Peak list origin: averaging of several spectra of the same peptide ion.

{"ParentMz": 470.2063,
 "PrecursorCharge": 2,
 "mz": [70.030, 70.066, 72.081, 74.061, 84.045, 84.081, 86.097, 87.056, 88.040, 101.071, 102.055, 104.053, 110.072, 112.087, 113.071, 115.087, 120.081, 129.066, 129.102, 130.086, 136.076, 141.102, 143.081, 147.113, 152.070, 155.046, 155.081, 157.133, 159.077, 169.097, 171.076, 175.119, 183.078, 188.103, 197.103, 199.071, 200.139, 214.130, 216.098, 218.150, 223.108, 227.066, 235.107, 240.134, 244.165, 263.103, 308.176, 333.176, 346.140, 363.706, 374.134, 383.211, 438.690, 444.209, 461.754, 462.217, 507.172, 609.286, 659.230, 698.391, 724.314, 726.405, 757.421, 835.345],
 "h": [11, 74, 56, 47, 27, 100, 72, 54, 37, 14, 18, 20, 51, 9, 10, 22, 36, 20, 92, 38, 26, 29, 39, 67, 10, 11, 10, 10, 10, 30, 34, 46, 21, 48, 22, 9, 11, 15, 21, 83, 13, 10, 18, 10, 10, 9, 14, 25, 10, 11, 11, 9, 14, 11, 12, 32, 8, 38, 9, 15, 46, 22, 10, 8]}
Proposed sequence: NTN[Deamidated]FEDAK, 0.99
Formula: C39H58N10O17
Theoretical neutral mass: 938.3981 Da
Matched intensity: 49%
Protein: Phosphoenolpyruvate-protein phosphotransferase (ptsI, P08839)
Species: Escherichia coli
Stretches of unproven order: N1-T2
Fragment annotation: 84.08 = imm. K-NH3, 129.10 = y1-H2O, 218.15 = y2, 147.11 = y1, 87.06 = a1, 188.10 = a2, 74.06 = imm. T, 724.31 = y6, 609.29 = y5, 130.09 = y1-NH3, 88.04 = imm. D, 120.08 = imm. F, 462.22 = y4, 84.05 = imm. E-H2O, 333.18 = y3, 216.10 = b2, 102.06 = imm. E, 444.21 = y4-H2O, 200.14 = y2-H2O, 199.07 = b2-NH3, 507.17 = internal-N[Deamidated]FED

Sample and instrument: Taxonomy: Escherichia coli. Precursor fragmentation: HCD.